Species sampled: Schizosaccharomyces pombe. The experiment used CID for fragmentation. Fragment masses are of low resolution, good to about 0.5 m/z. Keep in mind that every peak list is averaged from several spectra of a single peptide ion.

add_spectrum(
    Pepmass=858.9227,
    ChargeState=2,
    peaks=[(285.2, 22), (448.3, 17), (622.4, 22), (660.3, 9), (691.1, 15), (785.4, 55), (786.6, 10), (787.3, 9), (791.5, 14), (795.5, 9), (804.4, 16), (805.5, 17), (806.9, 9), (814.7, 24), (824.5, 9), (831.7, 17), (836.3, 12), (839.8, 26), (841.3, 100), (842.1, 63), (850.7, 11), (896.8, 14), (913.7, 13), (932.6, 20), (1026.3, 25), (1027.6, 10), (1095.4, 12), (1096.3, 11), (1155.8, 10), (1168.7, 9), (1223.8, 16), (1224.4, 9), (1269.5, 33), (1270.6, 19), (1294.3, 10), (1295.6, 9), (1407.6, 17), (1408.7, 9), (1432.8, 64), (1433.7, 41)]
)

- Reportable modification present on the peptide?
  No, none to report.

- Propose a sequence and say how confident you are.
  * FHYNELQYGAALYK (prob. 99%)

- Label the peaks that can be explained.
  - 1432.8: y12
- 785.4: y7
- 1433.7: y12 M+1
- 1269.5: y11
- 285.2: b2
- 622.4: y6
- 932.6: b7
- 1270.6: y11 M+1
- 448.3: b3
- 1407.6: b12
- 804.4: b6
- 1223.8: b10
- 691.1: b5
- 913.7: y8
- 1095.4: b8
- 786.6: y7 M+1
- 1155.8: y10
- 1408.7: b12 M+1
- 787.3: b6-NH3

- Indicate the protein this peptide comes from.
  Uncharacterized N-acetyltransferase C56E4.07 (SPAC56E4.07, O14195), residues 124 to 137.